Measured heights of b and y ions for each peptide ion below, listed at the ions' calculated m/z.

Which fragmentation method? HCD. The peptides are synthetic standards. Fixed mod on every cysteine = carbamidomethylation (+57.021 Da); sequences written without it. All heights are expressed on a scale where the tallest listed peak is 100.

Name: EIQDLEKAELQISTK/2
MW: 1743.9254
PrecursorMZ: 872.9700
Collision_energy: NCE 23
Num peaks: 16
147.113 12 y1+
335.193 89 y3+
448.277 20 y4+
486.219 33 b4+
576.335 25 y5+
599.304 23 b5+
649.335 24 b11++
728.346 26 b6+
751.907 94 y13++
808.449 33 y14++
818.462 28 y7+
889.499 100 y8+
1017.594 73 y9+
1146.636 72 y10+
1259.721 23 y11+
1410.747 49 b12+

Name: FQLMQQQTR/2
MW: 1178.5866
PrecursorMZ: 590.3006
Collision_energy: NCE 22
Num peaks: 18
175.119 5 y1+
276.134 90 b2+
276.167 8 y2+
330.675 1 y5++
389.218 35 b3+
396.195 1 y6++
404.225 8 y3+
452.737 9 y7++
516.766 12 y8++
520.259 7 b4+
532.284 18 y4+
648.317 4 b5+
660.342 31 y5+
776.376 3 b6+
791.383 48 y6+
904.467 100 y7+
1005.482 2 b8+
1032.526 1 y8+

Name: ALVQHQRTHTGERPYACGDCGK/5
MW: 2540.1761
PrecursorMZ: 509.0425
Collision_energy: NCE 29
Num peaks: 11
147.113 11 y1+
185.128 81 b2+
364.165 48 y3+
536.213 38 y5+
615.987 62 b16+++
622.277 19 y16+++
664.964 26 y17+++
685.285 39 y12++
710.650 100 y18+++
735.809 35 y13++
753.336 33 y19+++

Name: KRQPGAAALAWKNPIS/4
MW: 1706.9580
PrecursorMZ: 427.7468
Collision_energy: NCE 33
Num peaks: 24
106.050 49 y1+
219.134 5 y2+
284.172 6 b5++
285.203 4 b2+
316.187 6 y3+
319.690 21 b6++
355.209 51 b7++
390.727 100 b8++
413.262 7 b3+
430.230 12 y4+
447.269 52 b9++
464.933 55 b13+++
482.788 54 b10++
497.284 8 b14+++
567.336 7 b5+
575.828 48 b11++
638.373 19 b6+
639.875 34 b12++
696.897 12 b13++
709.410 16 b7+
780.448 21 b8+
893.532 5 b9+
964.569 30 b10+
1150.648 11 b11+

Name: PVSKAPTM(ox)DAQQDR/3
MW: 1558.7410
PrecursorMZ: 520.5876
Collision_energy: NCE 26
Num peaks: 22
175.119 5 y1+
197.128 19 b2+
341.200 3 b7++
412.255 1 b4+
414.718 4 b8++
418.204 4 y3+
440.185 3 y7++
472.231 6 b9++
483.293 2 b5+
507.750 5 b10++
539.235 8 y9++
546.263 11 y4+
571.779 2 b11++
574.754 6 y10++
617.300 6 y5+
638.801 3 y11++
682.317 100 y12++
693.322 2 b13++
731.851 38 y13++
879.362 2 y7+
1077.463 5 y9+
1148.500 3 y10+

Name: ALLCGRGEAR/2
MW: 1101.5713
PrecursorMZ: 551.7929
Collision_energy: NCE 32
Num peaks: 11
175.119 48 y1+
185.128 46 b2+
246.156 100 y2+
403.190 6 y7++
432.220 16 y4+
459.732 10 y8++
516.274 8 y9++
671.366 8 b6+
805.373 5 y7+
857.430 84 b8+
928.467 18 b9+

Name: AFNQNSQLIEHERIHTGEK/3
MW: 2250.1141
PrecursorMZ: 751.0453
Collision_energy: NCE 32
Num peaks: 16
147.113 43 y1+
219.113 47 b2+
434.225 36 y4+
571.283 28 y5+
618.310 27 y10++
674.852 33 y11++
706.334 31 b12++
731.394 19 y12++
795.423 38 y13++
838.939 80 y14++
895.961 88 y15++
959.980 31 b16++
959.990 31 y16++
1017.012 100 y17++
1235.613 32 y10+
1348.697 23 y11+

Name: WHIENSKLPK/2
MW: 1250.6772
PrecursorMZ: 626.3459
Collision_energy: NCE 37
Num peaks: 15
147.113 23 y1+
244.166 100 y2+
324.146 92 b2+
357.250 10 y3+
437.230 25 b3+
485.345 3 y4+
533.306 16 y9++
566.272 6 b4+
680.315 3 b5+
767.347 7 b6+
815.462 11 y7+
895.442 5 b7+
928.546 17 y8+
1008.526 2 b8+
1065.605 1 y9+

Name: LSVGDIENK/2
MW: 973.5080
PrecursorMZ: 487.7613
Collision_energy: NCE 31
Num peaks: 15
147.113 7 y1+
201.123 48 b2+
261.156 24 y2+
300.192 1 b3+
357.213 3 b4+
387.703 12 y7++
390.198 13 y3+
431.219 2 y8++
472.240 3 b5+
503.282 18 y4+
618.309 12 y5+
675.331 100 y6+
714.367 1 b7+
774.399 77 y7+
861.431 69 y8+